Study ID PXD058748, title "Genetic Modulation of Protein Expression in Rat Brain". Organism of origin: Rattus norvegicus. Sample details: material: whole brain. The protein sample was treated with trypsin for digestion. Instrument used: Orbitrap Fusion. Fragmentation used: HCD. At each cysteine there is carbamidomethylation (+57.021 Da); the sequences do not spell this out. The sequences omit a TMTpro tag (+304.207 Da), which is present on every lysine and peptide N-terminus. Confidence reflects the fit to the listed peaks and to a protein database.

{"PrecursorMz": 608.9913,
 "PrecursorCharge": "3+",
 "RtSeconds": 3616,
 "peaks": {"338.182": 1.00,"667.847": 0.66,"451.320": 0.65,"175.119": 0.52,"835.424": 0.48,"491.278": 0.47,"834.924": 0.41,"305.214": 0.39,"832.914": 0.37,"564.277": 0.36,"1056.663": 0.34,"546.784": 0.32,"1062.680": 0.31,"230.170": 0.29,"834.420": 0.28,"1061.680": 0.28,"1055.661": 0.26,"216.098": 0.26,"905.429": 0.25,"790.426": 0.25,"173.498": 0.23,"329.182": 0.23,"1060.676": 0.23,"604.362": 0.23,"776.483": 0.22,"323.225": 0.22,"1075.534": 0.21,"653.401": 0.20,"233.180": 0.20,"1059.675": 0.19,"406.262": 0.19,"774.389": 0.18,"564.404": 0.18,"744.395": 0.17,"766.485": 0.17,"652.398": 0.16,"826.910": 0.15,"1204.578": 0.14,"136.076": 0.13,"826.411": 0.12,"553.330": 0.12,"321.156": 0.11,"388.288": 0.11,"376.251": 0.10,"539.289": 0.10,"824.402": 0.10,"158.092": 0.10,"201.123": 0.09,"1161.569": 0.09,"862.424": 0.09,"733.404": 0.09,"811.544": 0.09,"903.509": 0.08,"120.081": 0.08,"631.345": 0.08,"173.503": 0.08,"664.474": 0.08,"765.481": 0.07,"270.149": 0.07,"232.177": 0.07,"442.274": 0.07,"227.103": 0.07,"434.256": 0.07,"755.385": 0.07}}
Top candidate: ADIEGLMARPEYR
Estimated confidence: very strong
PTMs: only the fixed ones
Ions assigned:
| m/z | ion |
|---|---|
| 136.08 | imm Y |
| 158.09 | y(1)-17 |
| 175.12 | y(1) |
| 305.21 | whole tag |
| 321.16 | y(2)-17 |
| 338.18 | y(2) |
| 376.25 | b(1) |
| 491.28 | b(2) |
| 546.78 | y(9)^2+ |
| 564.28 | y(4) |
| 604.36 | b(3) |
| 631.35 | b(9)^2+ |
| 667.85 | y(11)^2+ |
| 733.40 | b(4) |
| 744.40 | b(11)^2+ |
| 774.39 | y(6)-17 |
| 790.43 | b(5) |
| 903.51 | b(6) |
| 905.43 | y(7)-17 |
| 1075.53 | y(9)-17 |
| 1204.58 | y(10)-17 |